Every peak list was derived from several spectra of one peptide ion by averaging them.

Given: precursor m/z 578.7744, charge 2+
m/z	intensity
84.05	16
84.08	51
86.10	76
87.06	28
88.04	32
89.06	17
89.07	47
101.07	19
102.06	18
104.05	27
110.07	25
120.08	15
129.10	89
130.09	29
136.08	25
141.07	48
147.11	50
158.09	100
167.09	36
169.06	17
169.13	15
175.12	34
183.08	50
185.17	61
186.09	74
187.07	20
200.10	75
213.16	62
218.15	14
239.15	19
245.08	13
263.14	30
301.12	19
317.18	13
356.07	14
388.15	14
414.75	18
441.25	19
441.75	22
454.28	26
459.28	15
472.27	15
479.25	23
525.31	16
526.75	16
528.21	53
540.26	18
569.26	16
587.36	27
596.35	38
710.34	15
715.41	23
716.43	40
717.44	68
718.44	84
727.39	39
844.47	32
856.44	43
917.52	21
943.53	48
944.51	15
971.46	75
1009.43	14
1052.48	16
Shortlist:
  NADEMAAH[+57.0215]LK (prob. 0.99)
Mods: carbamidomethylation on H8 | Monoisotopic mass: 1155.5343 Da | Share of listed intensity explained: 41% | Cleavages seen: 7 of 9 | Taxon: Escherichia coli | Residues the ladder does not order: N1-A2, H8-L9
Labelled peaks: y1 147.11; y3 454.28; y4 525.31; y5 596.35; y6 727.39; y7 856.44; y8 971.46; b2 186.09; b3 301.12; y1-H2O 129.10; y1-NH3 130.09; b2-NH3 169.06; a1 87.06; a2 158.09; imm. E-H2O 84.05; imm. K-NH3 84.08; imm. L/I 86.10; imm. D 88.04; imm. E 102.06; imm. M 104.05; imm. H 110.07

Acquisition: Sampled organism(s): Escherichia coli. These are HCD spectra.